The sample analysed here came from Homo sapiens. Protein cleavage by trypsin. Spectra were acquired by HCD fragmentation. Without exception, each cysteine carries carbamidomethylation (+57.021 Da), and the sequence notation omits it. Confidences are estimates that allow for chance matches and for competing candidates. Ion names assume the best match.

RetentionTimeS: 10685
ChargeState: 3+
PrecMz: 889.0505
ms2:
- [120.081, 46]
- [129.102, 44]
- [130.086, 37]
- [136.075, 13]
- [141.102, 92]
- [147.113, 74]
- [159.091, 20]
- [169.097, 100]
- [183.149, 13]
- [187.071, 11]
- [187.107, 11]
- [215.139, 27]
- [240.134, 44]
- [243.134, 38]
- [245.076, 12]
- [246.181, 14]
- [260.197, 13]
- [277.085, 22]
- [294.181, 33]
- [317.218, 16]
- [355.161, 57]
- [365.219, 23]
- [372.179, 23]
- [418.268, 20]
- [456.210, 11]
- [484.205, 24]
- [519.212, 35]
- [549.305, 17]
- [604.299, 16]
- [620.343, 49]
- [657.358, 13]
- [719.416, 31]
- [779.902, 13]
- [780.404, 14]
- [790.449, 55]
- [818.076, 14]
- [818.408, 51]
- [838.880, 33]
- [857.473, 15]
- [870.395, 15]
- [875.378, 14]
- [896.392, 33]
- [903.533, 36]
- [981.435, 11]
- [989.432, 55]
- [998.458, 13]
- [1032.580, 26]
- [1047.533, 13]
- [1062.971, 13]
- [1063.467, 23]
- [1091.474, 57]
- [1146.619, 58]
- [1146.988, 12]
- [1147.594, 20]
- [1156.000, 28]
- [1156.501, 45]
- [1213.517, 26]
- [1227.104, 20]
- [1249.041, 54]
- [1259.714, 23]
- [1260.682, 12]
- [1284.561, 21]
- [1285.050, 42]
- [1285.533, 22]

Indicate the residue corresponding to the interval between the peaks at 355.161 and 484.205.
Gap: 129.044 | Match: glutamate (E) | Residue mass: 129.043

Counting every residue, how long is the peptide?
23 residues in total.

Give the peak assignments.
immonium F 120.081
y1-H2O 129.102
y1-NH3 130.086
a2 141.102
y1 147.113
immonium W 159.091
b2 169.097
int. AD 187.071
int. SV 187.107
b3 240.134
int. DE 245.076
y2 294.181
b4 355.161
y3 365.219
a5 456.210
b5 484.205
y14²⁺ 838.880
y15²⁺ 896.392
y16²⁺ 989.432
y17²⁺ 1062.971
y17²⁺ M+1 1063.467
y18²⁺ 1091.474
y19-H2O²⁺ 1146.988
y19²⁺ 1156.000
y19²⁺ M+1 1156.501
y20²⁺ 1213.517
y21²⁺ 1249.041
y22²⁺ 1284.561

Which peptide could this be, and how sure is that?
PAADEGFWDCSVCTFRNSAEAFK, probability 0.99

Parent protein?
RING1 and YY1-binding protein (RYBP, Q8N488), residues 18 to 40.

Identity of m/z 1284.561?
m/z 1284.561: y22²⁺, the last 22 residues (AADEGFWDCSVCTFRNSAEAFK), charge 2+.

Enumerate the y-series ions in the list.
y1, y2, y3, y14, y15, y16, y17, y18, y19, y20, y21 and y22.

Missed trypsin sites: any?
Yes: after R16 (1 in all).